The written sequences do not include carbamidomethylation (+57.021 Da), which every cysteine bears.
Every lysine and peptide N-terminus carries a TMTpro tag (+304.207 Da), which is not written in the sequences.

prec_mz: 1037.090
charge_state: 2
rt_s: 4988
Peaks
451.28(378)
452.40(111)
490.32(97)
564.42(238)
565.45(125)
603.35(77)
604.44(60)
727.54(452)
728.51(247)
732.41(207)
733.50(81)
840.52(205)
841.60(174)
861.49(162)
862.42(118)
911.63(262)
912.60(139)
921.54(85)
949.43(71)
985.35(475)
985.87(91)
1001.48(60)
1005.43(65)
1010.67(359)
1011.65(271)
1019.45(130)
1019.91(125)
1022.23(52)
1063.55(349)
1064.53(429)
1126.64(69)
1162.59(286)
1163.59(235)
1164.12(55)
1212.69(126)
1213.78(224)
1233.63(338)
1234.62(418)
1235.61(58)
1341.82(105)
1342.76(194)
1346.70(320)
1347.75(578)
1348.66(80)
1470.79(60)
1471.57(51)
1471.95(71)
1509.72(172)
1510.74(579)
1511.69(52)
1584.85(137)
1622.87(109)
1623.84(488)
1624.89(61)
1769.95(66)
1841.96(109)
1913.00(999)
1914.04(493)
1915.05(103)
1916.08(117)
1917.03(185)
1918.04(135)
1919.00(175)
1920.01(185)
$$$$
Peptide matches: {"GQLEESDVALYLK": "secure"}
Formula: C81[13C]14H155N17[15N]4O29; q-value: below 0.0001; Protein match: Zinc ABC transporter, periplasmic-binding protein ZnuA (KY5_2610, A0A291Q7W1); Location: 82-94; Taxon: Streptomyces formicae; Precursor neutral mass: 2072.165 Da; Residues whose order the peaks leave open: G1-Q2, S6-D7
Fragment matches: y1 (451.28); y2 (564.42); y3 (727.54); y4 (840.52); y5 (911.63); y6 (1010.67); y8 (1212.69); y9 (1341.82); y10 (1470.79); b2 (490.32); b3 (603.35); b4 (732.41); b5 (861.49); b7 (1063.55); b8 (1162.59); b9 (1233.63); b10 (1346.70); b11 (1509.72); b12 (1622.87); y1 13C (452.40); y3 13C (728.51); b4 13C (733.50); y5 13C (912.60); y6 13C (1011.65); b8 13C (1163.59)

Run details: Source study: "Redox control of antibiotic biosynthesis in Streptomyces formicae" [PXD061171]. Sample organism: Streptomyces formicae. Proteolysis was carried out with trypsin. Acquisition details: instrument Orbitrap Eclipse, fragmentation CID. Fragment m/z values are accurate only to about 0.5.